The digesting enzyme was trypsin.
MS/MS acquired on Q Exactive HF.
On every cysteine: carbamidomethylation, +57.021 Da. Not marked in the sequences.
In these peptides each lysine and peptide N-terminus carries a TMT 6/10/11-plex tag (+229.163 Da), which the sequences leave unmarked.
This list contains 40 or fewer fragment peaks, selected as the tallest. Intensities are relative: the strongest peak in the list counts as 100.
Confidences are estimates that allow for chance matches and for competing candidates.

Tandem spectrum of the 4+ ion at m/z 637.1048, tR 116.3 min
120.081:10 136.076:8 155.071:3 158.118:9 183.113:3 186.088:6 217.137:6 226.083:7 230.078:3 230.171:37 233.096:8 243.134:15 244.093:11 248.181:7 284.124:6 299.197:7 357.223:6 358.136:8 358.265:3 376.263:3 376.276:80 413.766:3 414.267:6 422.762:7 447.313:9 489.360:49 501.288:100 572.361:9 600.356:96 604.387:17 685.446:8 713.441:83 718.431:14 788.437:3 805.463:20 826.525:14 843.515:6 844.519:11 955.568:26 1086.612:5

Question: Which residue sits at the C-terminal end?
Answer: Lysine (K).

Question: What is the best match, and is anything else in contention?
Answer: GVDVIIEMLANENLSNDLK
Posterior probability: 0.99
Runners-up: none

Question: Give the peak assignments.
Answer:
- 501.288: b3
- 600.356: b4
- 713.441: b5
- 376.276: y1
- 489.360: y2
- 230.171: whole tag
- 955.568: b7
- 805.463: y5
- 604.387: y3
- 243.134: IE internal
- 826.525: b6
- 718.431: y4
- 244.093: NE internal
- 572.361: a4
- 358.136: NEN internal
- 685.446: a5
- 226.083: NE-H2O internal
- 186.088: AN internal
- 1086.612: b8
- 788.437: y5-NH3
- 358.265: a2
- 230.078: ND internal

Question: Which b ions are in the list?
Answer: b3, b4, b5, b6, b7 and b8.

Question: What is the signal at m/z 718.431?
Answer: The peak at m/z 718.431 is assigned to y4, which represents the last 4 residues (NDLK), charge 1+.

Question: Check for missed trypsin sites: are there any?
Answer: No site was missed.

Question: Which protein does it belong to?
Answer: Quinone oxidoreductase (Cryz, P47199), residues 219 to 237.